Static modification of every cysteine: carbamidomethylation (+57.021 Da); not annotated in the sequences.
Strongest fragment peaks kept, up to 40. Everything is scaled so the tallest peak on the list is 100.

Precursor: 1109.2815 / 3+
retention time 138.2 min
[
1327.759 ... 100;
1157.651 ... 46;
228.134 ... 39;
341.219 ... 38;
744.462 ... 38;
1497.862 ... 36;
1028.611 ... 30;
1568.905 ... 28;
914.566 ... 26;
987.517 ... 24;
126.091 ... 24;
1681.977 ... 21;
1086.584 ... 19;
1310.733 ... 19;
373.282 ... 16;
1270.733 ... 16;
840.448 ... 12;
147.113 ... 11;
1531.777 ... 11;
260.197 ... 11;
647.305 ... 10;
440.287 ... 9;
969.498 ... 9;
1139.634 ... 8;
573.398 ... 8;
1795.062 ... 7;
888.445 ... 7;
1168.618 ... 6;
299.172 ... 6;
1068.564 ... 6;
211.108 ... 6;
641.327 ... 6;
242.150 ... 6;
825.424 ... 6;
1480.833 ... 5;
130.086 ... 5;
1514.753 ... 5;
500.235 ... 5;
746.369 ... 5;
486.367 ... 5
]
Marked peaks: y1 +K (147.113) | y2 +I (260.197) | y3 +L (373.282) | y4 +I (486.367) | y5 +S (573.398) | y7 +GN (744.462) | y9 +GI (914.566) | y10 +N (1028.611) | y11 +E (1157.651) | y12 +I (1270.733) | y13 +G (1327.759) | y14 +K[+42.0106] (1497.862) | y15 +A (1568.905) | y16 +L (1681.977) | y17 +I (1795.062) | b2 +VQ (228.134) | b3 +L (341.219) | b4 +V (440.287) | b8 (840.448) | b9 +F (987.517) | b10 +V (1086.584) | b14 (1531.777) | y1-NH3 (130.086) | y11-H2O (1139.634) | y13-NH3 (1310.733) | y14-NH3 (1480.833) | b2-NH3 (211.108) | b9-H2O (969.498) | b10-H2O (1068.564) | QL internal (242.150) | AK[+42.0106]G internal (299.172) | immonium K(ac)-NH3 (126.091)
Call: VQLVGDDLFVTNTEILAK[+42.0106]GIENGIGNSILIK
Probability: 90%
Calculated mass: 3324.8181 Da
Precursor mass error: +1.4 ppm
Bonds covered: 21 of 30
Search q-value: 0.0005
Source protein: Enolase (eno, O69174)
Residues whose order the peaks leave open: V1-Q2, G5-L8, T11-E14, G23-I24, G25-N26

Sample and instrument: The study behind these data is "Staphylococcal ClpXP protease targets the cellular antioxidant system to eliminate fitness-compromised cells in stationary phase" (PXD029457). Species of origin: Staphylococcus aureus. The enzyme used for digestion was trypsin. Spectrometer: Orbitrap Fusion Lumos.